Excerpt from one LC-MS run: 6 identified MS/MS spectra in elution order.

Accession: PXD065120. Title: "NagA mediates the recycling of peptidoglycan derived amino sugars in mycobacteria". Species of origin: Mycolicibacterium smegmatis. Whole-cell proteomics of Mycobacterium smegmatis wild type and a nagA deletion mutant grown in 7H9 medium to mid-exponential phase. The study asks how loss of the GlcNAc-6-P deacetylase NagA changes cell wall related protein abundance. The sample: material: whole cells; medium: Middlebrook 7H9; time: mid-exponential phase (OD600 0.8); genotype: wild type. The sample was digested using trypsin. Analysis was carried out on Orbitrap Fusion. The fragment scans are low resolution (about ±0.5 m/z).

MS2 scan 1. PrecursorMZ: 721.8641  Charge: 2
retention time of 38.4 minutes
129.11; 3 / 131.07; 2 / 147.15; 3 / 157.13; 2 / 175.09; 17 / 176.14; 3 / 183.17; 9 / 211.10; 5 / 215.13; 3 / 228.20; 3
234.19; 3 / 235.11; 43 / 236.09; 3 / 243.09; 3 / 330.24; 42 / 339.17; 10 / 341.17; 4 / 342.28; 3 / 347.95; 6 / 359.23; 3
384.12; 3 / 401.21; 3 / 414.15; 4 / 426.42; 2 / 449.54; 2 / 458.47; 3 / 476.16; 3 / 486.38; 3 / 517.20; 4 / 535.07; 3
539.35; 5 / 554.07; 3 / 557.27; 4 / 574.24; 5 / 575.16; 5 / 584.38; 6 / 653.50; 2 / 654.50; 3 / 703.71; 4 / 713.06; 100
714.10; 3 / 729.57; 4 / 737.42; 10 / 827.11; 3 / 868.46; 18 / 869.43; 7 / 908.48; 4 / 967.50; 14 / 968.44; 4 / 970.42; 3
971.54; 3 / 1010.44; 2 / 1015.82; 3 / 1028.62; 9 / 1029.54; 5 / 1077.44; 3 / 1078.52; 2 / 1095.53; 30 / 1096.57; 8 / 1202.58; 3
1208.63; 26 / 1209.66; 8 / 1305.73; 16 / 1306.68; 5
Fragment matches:
175.09: y1 +R
517.20: y5
574.24: y6 +G
737.42: y7 +Y
868.46: y8 +M
967.50: y9 +V
1095.53: y10 +Q
1208.63: y11 +L
1305.73: y12 +P
653.50: y12(2+)
235.11: b2 +HP
476.16: b4 +LQ
869.43: b7 +VMY
157.13: y1-18
401.21: y4-17
1077.44: y10-18
330.24: b3-18
908.48: b8-18
713.06: precursor-18(2+)
968.44: y9 13C
1096.57: y10 13C
1209.66: y11 13C
1306.68: y12 13C
Possible peptides:
* HPLQVMYGVGGER (confident)
Calculated mass: 1441.7136 Da; Explained intensity: 70%; Cleavages seen: 9 of 12; Organism: Mycolicibacterium smegmatis; Observed mass: 1441.714 Da; Order not fixed by the main ion series: V9-E12

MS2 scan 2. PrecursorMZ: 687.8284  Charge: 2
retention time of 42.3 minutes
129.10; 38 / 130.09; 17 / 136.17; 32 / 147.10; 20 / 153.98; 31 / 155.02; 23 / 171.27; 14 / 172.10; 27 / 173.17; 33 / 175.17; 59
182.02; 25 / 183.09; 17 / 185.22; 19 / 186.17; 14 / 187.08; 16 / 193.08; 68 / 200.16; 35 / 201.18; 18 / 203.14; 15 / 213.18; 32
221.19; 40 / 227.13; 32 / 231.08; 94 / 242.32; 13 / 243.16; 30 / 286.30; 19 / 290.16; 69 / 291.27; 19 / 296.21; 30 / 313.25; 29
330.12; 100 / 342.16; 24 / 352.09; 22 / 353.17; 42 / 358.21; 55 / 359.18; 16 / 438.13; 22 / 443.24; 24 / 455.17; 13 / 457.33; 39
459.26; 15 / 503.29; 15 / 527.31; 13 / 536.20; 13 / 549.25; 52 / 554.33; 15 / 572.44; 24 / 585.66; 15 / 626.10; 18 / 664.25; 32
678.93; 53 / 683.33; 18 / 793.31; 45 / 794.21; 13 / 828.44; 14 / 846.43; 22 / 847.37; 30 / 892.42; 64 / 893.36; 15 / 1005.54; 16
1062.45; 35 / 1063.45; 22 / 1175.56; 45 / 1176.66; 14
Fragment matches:
175.17: y1 +R
290.16: y2 +D
549.25: y5 +GSD
664.25: y6 +D
793.31: y7 +E
892.42: y8 +V
1005.54: y9 +L
503.29: y9(2+)
1062.45: y10 +G
1175.56: y11 +L
200.16: b2 +QA
313.25: b3 +L
182.02: b2-18
296.21: b3-17
353.17: b4-17
172.10: a2
342.16: a4
678.93: precursor-18(2+)
794.21: y7 13C
893.36: y8 13C
1063.45: y10 13C
1176.66: y11 13C
Possible peptides:
* QALGLVEDGSDDR (confident)
Calculated mass: 1373.6423 Da; Explained intensity: 40%; Cleavages seen: 9 of 12; Organism: Mycolicibacterium smegmatis; Observed mass: 1373.642 Da; Order not fixed by the main ion series: Q1-A2, G9-D11

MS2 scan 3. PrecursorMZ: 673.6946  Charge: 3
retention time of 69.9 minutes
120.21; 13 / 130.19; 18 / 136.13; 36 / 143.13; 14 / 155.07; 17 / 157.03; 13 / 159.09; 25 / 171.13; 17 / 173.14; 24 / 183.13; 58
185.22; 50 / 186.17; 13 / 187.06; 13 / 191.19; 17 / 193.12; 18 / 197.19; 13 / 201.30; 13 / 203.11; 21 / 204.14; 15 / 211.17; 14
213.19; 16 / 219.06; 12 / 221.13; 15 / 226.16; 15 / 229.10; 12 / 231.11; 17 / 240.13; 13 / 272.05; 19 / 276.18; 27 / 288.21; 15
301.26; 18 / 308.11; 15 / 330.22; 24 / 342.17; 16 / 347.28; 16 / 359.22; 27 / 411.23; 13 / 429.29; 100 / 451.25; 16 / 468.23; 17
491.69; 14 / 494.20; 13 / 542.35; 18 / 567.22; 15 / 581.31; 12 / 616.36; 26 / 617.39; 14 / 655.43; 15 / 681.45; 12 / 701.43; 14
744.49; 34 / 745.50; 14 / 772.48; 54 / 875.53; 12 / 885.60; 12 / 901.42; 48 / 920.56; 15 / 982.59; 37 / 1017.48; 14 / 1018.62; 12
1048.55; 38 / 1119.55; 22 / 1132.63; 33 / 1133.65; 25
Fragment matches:
359.22: y3 +PSR
701.43: y6 +DNL
772.48: y7 +A
885.60: y8 +I
982.59: y9 +P
491.69: y9(2+)
231.11: b2 +VM
213.19: b2-18
203.11: a2
Possible peptides:
* VMLAGHIDTVPIADNLPSR (probable)
Calculated mass: 2018.0619 Da; Explained intensity: 15%; Cleavages seen: 6 of 18; Organism: Mycolicibacterium smegmatis; Observed mass: 2018.062 Da; Order not fixed by the main ion series: V1-M2, L3-V10, D14-L16, P17-R19

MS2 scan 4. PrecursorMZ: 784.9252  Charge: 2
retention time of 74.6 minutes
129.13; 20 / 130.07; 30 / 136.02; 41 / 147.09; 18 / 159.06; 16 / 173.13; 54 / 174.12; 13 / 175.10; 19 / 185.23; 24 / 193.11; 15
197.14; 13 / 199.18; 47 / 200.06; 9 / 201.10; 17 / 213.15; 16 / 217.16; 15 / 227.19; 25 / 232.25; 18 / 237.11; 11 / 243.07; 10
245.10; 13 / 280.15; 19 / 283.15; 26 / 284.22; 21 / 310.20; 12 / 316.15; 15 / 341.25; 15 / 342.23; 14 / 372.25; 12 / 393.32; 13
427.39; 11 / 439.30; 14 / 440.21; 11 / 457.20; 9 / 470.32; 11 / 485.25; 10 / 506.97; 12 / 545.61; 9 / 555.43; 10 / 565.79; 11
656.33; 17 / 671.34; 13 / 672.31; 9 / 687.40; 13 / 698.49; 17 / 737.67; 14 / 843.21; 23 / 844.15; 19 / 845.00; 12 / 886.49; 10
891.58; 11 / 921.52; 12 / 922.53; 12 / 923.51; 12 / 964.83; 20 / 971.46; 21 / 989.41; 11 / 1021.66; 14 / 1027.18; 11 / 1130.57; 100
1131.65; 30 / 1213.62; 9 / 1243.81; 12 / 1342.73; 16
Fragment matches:
175.10: y1 +R
687.40: y6
886.49: y8 +AQ
1130.57: y10 +PF
565.79: y10(2+)
1243.81: y11 +I
1342.73: y12 +V
227.19: b2 +EP
439.30: b4 +VI
372.25: y3-17
199.18: a2
1131.65: y10 13C
Possible peptides:
* EPVIPFAQPNSLTR (probable)
Calculated mass: 1567.8358 Da; Explained intensity: 27%; Cleavages seen: 6 of 13; Organism: Mycolicibacterium smegmatis; Observed mass: 1567.836 Da; Order not fixed by the main ion series: E1-P2, P5-F6, A7-Q8, P9-T13

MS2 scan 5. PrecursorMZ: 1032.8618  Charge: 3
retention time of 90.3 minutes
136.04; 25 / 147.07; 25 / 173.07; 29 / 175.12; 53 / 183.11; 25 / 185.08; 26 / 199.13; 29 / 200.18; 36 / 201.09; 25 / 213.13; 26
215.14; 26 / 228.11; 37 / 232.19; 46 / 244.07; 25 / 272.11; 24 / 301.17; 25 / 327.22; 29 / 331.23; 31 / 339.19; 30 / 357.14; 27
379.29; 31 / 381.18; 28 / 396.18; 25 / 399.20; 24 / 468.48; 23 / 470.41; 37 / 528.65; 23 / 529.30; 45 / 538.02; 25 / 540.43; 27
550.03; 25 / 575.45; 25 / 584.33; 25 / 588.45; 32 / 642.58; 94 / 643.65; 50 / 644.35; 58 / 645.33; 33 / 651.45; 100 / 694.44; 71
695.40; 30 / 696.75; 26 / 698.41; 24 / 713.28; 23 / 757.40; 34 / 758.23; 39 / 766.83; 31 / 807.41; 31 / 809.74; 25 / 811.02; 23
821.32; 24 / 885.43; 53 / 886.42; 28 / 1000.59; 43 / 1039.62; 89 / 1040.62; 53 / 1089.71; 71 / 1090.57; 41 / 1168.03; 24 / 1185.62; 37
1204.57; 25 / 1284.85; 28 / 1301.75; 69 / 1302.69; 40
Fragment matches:
175.12: y1 +R
232.19: y2 +G
331.23: y3 +V
694.44: y6 +SFE
807.41: y7 +L
468.48: y8(2+) +Q
1089.71: y10 +GP
1204.57: y11 +D
1301.75: y12 +P
651.45: y12(2+)
1284.85: y24(2+)
529.30: b5
644.35: b6 +D
757.40: b7 +L
379.29: b7(2+)
885.43: b8 +Q
1000.59: b9 +D
1185.62: b11 +GQ
215.14: y2-17
228.11: a2
695.40: y6 13C
886.42: b8 13C
1090.57: y10 13C
1302.69: y12 13C
Possible peptides:
* RVSSVDLQDGQVLNIGNPDGPQLSFEVGR (confident)
Calculated mass: 3095.5636 Da; Explained intensity: 46%; Cleavages seen: 15 of 28; Observed mass: 3095.564 Da; Order not fixed by the main ion series: R1-V5, G10-Q11, V12-N17, G20-P21, S24-E26

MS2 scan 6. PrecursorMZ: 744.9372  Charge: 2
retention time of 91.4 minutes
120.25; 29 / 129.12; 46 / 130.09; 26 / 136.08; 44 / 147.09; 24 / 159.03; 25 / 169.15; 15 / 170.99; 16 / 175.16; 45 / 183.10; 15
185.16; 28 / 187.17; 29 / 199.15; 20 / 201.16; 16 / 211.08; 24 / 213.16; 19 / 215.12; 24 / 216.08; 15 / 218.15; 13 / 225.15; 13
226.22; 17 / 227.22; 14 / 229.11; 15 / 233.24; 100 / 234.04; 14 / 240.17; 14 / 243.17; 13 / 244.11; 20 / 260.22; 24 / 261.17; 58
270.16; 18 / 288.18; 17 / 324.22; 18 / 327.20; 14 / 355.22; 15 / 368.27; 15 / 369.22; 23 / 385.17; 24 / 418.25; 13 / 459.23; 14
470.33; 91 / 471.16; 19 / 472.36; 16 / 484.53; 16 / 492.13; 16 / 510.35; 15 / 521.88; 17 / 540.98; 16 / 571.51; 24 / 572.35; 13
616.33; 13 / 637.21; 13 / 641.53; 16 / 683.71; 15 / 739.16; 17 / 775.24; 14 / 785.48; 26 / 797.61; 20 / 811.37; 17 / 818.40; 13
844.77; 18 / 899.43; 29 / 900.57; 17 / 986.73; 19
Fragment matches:
147.09: y1 +K
260.22: y2 +L
470.33: y4 +PI
571.51: y5 +T
785.48: y7 +TL
899.43: y8 +N
986.73: y9 +S
261.17: b2 +LF
129.12: y1-18
233.24: a2
243.17: b2-18 or y2-17
471.16: y4 13C
900.57: y8 13C
Possible peptides:
* LFLESNTLTPILK (confident)
Calculated mass: 1487.8599 Da; Explained intensity: 34%; Cleavages seen: 8 of 12; Organism: Mycolicibacterium smegmatis; Observed mass: 1487.860 Da; Order not fixed by the main ion series: L1-F2, L3-E4, T7-L8, P10-I11